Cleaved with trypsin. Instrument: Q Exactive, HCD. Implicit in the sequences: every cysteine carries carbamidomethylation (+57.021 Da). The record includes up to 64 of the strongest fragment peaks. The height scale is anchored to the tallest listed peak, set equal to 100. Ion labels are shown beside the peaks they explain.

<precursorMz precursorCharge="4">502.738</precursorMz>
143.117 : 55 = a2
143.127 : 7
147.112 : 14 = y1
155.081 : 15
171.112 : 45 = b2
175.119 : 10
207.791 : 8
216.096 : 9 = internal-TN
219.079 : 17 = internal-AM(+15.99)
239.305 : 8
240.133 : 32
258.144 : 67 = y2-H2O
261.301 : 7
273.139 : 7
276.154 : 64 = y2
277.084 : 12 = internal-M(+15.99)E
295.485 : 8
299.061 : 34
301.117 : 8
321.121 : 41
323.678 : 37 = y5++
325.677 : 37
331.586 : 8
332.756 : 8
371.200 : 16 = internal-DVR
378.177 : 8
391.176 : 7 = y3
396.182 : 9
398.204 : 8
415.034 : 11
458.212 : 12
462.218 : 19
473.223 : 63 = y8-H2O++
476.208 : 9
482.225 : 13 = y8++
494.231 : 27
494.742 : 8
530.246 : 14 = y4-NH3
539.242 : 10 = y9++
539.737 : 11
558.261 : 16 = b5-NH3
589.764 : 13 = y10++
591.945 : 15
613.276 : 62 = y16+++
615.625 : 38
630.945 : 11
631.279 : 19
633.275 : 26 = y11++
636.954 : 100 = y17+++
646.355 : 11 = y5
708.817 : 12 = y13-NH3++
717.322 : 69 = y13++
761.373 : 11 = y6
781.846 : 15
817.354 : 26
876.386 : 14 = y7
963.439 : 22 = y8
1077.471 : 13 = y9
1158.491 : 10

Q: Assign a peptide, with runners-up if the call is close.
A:
1) VAM(+15.99)EKPASTNSDDVRDEK | 95%

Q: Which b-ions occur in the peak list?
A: b2.